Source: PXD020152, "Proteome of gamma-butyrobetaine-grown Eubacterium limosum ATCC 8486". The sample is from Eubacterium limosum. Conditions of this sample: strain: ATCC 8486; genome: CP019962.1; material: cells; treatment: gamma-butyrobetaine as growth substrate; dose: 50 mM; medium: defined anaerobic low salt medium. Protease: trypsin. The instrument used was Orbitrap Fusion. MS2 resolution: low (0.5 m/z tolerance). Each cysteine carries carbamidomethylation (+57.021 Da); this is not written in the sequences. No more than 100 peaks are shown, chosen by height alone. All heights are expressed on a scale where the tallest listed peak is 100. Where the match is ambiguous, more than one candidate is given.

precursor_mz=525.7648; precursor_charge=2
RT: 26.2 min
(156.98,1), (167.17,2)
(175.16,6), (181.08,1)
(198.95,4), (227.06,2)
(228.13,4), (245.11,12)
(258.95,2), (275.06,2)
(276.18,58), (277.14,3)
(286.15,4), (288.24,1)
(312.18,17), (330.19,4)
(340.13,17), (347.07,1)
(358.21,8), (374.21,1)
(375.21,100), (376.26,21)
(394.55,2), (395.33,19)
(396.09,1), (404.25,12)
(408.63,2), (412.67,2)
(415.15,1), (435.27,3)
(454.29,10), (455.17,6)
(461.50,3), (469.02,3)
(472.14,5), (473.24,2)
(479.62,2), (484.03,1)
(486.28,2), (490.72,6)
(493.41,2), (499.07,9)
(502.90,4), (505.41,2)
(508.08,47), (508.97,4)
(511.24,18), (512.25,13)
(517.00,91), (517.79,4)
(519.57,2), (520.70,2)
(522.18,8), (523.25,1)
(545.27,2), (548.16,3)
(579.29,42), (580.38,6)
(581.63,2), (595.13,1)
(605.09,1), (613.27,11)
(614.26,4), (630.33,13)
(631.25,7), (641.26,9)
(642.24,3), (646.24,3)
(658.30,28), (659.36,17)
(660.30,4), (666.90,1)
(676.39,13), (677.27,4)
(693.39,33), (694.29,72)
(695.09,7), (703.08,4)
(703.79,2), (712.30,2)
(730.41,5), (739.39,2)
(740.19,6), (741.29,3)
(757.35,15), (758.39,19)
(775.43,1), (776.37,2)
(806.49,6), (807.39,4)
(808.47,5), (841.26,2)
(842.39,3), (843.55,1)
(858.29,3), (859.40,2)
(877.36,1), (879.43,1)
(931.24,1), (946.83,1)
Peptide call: EDINGFVTR, high, 99%
PTMs: none | Molecular formula: C45H71N13O16 | Precursor mass error: +0.8 ppm | Matched intensity: 56% | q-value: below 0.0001 | Neutral mass: 1049.515 Da | Order taken from the database: E1-D2
Explained peaks: 175.16 = y1 | 245.11 = b2 | 276.18 = y2 | 330.19 = a3 | 340.13 = b3-H2O | 358.21 = b3 | 375.21 = y3 | 376.26 = y3 iso1 | 454.29 = b4-H2O | 472.14 = b4 | 473.24 = b4 iso1 | 511.24 = b5-H2O | 517.00 = p-H2O^2 | 522.18 = y4 | 523.25 = y4 iso1 | 579.29 = y5 | 580.38 = y5 iso1 | 658.30 = b6-H2O | 676.39 = b6 or y6-NH3 | 693.39 = y6 | 757.35 = b7-H2O | 758.39 = b7-NH3 | 806.49 = y7